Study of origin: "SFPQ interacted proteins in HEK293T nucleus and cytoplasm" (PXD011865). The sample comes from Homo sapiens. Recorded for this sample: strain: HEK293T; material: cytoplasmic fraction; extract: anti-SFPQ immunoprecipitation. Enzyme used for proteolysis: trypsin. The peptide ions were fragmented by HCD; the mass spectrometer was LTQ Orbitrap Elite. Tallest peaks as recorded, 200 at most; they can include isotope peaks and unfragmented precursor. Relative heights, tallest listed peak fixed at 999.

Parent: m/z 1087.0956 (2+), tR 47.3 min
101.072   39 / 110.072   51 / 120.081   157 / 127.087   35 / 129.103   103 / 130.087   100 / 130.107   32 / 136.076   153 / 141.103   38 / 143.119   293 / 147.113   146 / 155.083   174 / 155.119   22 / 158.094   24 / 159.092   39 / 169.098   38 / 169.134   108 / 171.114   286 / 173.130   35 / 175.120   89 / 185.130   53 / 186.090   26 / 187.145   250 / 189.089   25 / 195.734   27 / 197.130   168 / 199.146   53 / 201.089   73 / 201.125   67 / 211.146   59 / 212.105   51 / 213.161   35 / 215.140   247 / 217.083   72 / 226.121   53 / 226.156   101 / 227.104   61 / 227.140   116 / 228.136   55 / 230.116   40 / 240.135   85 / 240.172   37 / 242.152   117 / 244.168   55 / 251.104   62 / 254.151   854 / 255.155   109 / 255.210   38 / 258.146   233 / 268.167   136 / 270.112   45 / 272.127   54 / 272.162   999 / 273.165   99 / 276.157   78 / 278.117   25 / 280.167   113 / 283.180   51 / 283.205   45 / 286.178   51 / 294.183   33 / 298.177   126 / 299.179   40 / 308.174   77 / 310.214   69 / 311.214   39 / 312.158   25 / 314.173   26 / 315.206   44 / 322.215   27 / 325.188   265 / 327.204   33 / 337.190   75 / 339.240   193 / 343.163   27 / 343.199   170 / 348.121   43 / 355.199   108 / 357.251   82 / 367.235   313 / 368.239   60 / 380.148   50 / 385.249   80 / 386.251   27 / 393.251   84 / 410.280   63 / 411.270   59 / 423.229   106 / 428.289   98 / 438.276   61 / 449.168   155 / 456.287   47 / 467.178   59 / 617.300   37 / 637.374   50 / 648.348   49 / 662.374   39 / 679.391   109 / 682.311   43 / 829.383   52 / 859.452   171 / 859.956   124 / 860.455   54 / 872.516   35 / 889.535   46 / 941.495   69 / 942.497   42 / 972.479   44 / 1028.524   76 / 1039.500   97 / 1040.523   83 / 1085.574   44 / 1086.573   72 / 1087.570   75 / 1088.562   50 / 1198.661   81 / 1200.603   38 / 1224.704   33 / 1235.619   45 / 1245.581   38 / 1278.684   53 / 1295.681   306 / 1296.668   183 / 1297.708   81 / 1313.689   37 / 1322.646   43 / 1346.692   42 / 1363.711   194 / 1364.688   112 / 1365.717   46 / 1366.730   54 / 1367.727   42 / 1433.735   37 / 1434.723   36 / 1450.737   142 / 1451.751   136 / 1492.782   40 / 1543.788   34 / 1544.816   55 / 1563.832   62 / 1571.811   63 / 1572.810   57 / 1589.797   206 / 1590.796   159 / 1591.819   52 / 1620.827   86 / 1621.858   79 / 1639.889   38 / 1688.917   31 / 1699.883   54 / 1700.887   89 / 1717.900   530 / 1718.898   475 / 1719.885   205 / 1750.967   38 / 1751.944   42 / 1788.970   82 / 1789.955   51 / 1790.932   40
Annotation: 147.113: y1; 276.157: y2; 423.229: y3; 682.311: y6; 829.383: y7; 1039.500: y9; 1363.711: y12; 1450.737: y13; 1563.832: y14; 1620.827: y15; 1717.900: y16; 859.452: y16++; 1788.970: y17; 171.114: b2; 272.162: b3; 385.249: b4; 456.287: b5; 1750.967: b18; 129.103: y1-H2O; 130.087: y1-NH3; 258.146: y2-H2O; 1346.692: y12-NH3; 1433.735: y13-NH3; 1699.883: y16-H2O; 1700.887: y16-NH3; 254.151: b3-H2O; 367.235: b4-H2O; 438.276: b5-H2O; 889.535: b10-H2O; 143.119: a2; 244.168: a3; 357.251: a4; 428.289: a5; 127.087: PG-CO internal; 141.103: AP-CO internal; 155.083: PG internal; 169.098: AP internal; 173.130: LS-CO internal; 185.130: LA internal; 187.145: LT-CO internal; 197.130: LT-H2O internal; 201.125: LS internal; 211.146: PL internal; 215.140: LT internal; 226.121: APG internal; 268.167: PGL internal; 280.167: LSP-H2O internal; 286.178: TLA internal; 298.177: LSP internal; 355.199: PGLS internal; 617.300: PLFGSD internal; 120.081: imm(F); 255.155: b3-H2O isotope; 273.165: b3 isotope; 299.179: LSP internal isotope; 368.239: b4-H2O isotope; 386.251: b4 isotope; 859.956: y16++ isotope; 860.455: y16++ 2nd isotope; 1451.751: y13 isotope; 1718.898: y16 isotope
Call: GLTLAPGLSPARPLFGSDFEK
Chance of being right: 99%
PTMs: none | Calculated monoisotopic mass: 2172.1579 Da | Share of listed intensity explained: 57% | Backbone bonds with an ion: 14 of 20 | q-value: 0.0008 | Protein: Interferon regulatory factor 2-binding protein 1 (IRF2BP1, Q8IU81) | Position in protein: 178-198 | Protein's organism: Homo sapiens | Precursor neutral mass: 2172.177 Da